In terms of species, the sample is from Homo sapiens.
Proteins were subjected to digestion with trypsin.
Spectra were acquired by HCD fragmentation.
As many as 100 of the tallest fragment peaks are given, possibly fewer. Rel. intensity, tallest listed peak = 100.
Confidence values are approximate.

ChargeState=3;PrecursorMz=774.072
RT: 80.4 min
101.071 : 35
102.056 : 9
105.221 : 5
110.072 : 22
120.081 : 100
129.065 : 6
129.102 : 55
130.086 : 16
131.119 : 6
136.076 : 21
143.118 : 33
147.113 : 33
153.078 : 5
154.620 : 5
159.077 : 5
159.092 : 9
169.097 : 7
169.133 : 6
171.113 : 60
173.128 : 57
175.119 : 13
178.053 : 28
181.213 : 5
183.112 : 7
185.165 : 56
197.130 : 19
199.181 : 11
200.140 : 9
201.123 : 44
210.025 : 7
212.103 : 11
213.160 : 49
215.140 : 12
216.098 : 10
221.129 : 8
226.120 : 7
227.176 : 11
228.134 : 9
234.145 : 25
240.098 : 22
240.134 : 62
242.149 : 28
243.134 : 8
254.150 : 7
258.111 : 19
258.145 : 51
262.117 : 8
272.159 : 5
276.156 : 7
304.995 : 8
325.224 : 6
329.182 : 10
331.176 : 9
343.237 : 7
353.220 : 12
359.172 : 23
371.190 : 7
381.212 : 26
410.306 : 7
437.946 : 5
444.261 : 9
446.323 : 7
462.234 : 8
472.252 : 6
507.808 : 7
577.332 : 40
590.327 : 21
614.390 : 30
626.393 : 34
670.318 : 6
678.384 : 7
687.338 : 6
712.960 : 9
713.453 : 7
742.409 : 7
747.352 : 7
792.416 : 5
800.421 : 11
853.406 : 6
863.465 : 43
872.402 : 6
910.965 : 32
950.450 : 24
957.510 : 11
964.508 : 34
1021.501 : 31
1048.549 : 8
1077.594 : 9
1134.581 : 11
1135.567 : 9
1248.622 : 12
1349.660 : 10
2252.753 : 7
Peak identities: 147.113 (y1), 276.156 (y2), 462.234 (y3), 590.327 (y4), 950.450 (y8), 1021.501 (y9), 1134.581 (y10), 1248.622 (y11), 1349.660 (y12), 910.965 (y17 2+), 171.113 (b2), 258.145 (b3), 129.102 (y1-H2O), 130.086 (y1-NH3), 687.338 (y5-H2O), 240.134 (b3-H2O), 353.220 (b4-H2O), 143.118 (a2), 212.103 (PGG internal), 242.149 (IAG internal), 254.150 (ASI-H2O internal), 262.117 (GGF internal), 272.159 (ASI internal), 329.182 (SIQ internal), 359.172 (PGGF internal), 101.071 (immonium Q), 102.056 (immonium E), 120.081 (immonium F), 159.092 (immonium W)
Candidate: VASIQPGGFLTNIAGTSDKWEK isolated at M+1 90%
Elemental formula: C104H163N27O33
Monoisotopic mass: 2318.1907 Da
Bond coverage: 12 of 21
Protein's organism: Homo sapiens
Neutral mass: 2319.194 Da (M+1 peak)
Residues the ladder does not order: V1-A2, I4-Q5, P6-L10, G15-D18